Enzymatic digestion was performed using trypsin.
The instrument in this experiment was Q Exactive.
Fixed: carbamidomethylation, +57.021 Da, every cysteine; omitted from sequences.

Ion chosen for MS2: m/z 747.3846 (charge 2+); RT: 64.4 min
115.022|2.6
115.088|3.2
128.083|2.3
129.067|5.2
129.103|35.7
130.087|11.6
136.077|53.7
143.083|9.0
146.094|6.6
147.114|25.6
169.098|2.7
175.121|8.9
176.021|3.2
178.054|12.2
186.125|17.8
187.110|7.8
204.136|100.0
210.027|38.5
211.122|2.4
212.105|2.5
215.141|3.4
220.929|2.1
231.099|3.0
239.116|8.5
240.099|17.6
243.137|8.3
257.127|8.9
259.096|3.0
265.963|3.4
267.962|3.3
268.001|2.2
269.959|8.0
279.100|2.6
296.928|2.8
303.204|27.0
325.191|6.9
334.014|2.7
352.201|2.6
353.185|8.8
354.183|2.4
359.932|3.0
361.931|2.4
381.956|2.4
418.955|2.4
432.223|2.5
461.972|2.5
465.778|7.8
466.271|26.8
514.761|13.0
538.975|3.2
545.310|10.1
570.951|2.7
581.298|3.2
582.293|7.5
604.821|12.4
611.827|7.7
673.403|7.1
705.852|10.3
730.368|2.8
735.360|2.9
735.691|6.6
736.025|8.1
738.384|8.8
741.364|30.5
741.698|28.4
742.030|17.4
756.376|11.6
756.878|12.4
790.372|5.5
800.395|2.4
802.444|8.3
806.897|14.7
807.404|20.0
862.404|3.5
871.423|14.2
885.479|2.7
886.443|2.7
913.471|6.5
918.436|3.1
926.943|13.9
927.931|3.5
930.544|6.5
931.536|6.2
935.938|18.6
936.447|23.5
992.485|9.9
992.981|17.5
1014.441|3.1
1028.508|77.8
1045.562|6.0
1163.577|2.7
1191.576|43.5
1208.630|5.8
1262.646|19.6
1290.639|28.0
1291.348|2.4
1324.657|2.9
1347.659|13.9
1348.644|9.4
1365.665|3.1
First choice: AAEGDRVTIDYVGK (99%)
Elemental formula: C64H104N18O23
Precursor mass error: +1.7 ppm
Backbone bonds with an ion: 8 of 13
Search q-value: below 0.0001
Observed mass: 1492.755 Da
Order not fixed by the main ion series: G4-T8
Identified fragments: {"a2": 115.09, "y1-H2O": 129.10, "y1-NH3": 130.09, "Y immonium": 136.08, "b2": 143.08, "y1": 147.11, "y2-H2O": 186.13, "y2-NH3": 187.11, "y2": 204.14, "TI internal": 215.14, "DY internal": 279.10, "y3": 303.20, "y4": 466.27, "b10++": 514.76, "y5": 581.30, "y11++": 611.83, "precursor-H2O++": 738.38, "b8": 800.40, "a9": 885.48, "b9": 913.47, "b10": 1028.51, "a11": 1163.58, "b11": 1191.58, "a12": 1262.65, "b12": 1290.64, "b13": 1347.66}
Likely interfering peptide: QQIEETTSDYDKEKLQER [z=3] - y1 175.12, b2 257.13, y3 432.22, y4 545.31, y5 673.40, y6 802.44, y7 930.54, y9 1208.63